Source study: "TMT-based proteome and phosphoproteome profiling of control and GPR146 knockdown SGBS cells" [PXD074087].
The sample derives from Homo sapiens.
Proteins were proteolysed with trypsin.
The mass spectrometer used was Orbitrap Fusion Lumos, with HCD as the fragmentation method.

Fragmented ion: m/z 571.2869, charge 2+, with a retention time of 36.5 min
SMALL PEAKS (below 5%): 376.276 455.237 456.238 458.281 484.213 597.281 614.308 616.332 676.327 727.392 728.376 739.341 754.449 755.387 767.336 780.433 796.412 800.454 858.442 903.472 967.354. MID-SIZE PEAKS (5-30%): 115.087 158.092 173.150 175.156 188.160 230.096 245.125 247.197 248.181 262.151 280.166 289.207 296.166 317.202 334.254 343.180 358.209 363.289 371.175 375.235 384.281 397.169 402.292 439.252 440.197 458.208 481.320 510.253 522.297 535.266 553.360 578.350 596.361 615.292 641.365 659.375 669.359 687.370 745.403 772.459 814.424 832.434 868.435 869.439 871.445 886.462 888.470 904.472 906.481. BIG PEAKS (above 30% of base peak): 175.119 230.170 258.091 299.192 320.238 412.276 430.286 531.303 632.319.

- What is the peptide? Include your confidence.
  [TMT6plex]-S[Phospho]LPC[Carbamidomethyl]ISR
Assignment confidence: 99%

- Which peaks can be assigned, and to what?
    158.092 y1-NH3
  175.119 y1
  230.170 cleaved tag
  245.125 y2-NH3
  262.151 y2
  358.209 y3-NH3
  371.175 int. LPC[Carbamidomethyl]
  375.235 y3
  397.169 b1
  412.276 b2-H3PO4
  458.208 int. PC[Carbamidomethyl]IS
  510.253 b2
  522.297 p-H3PO4++
  535.266 y4
  614.308 y5-H2O
  615.292 y5-NH3
  632.319 y5
  669.359 b4-H3PO4
  727.392 y6-H2O
  728.376 y6-NH3
  739.341 a4
  745.403 y6
  767.336 b4

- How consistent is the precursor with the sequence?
  The calculated m/z is 571.2855, so the error is +2.4 ppm.

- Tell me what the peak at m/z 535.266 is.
  The annotation at m/z 535.266 is y4, which stands for the last 4 residues (CISR), charge 1+.

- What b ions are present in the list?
  b1, b2 and b4.